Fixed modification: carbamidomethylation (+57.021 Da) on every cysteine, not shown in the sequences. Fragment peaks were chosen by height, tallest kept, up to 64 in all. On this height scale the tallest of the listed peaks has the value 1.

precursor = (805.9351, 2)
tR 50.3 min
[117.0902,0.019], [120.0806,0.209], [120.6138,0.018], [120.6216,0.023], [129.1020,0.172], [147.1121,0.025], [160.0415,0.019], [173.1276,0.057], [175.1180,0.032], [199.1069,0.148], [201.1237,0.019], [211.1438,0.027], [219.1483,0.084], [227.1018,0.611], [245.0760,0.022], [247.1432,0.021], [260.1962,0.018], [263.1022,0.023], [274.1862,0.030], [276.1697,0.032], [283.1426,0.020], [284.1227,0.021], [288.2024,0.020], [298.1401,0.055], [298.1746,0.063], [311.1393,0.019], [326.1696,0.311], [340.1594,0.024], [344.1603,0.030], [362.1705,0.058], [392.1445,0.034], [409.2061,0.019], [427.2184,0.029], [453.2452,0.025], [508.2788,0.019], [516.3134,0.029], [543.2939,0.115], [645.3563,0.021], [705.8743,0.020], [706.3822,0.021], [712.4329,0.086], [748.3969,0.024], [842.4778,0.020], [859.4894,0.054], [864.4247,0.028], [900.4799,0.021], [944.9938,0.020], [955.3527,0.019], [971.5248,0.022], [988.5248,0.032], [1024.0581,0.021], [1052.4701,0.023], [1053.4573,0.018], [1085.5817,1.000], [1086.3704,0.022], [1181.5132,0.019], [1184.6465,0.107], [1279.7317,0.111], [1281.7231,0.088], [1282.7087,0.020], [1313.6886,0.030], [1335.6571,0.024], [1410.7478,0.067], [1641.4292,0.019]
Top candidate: SLPEVPETIELEVR
Confidence in the match: almost certain
Modifications: none | Molecular formula: C71H119N17O25 | Calculated monoisotopic mass: 1609.8563 Da | Error: -0.4 ppm | Bond coverage: 10 of 13 | Protein match: Basement membrane-specific heparan sulfate proteoglycan core protein (HSPG2, P98160) | Position in protein: 4222-4235 | Observed mass: 1609.856 Da | Residues whose order the peaks leave open: S1-L2, T8-I9, L11-E12
Explained peaks: a2 173.1276; y1 175.1180; b2 201.1237; y2 274.1862; b3 298.1746; int. PEV 326.1696; b4-H2O 409.2061; b4 427.2184; b5-H2O 508.2788; y4 516.3134; y9 2+ 543.2939; y5 645.3563; y12 2+ 705.8743; y12 2+ 13C 706.3822; y7 859.4894; y8 988.5248; y9 1085.5817; y10 1184.6465; y11 1313.6886; y12 1410.7478

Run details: The sample under study is from Homo sapiens. Recorded for this sample: material: urine; time: within 72 hours of birth; extract: MStern Blotting tryptic digest. Proteins were proteolysed with trypsin. Precursors were fragmented using HCD; instrument: Q Exactive.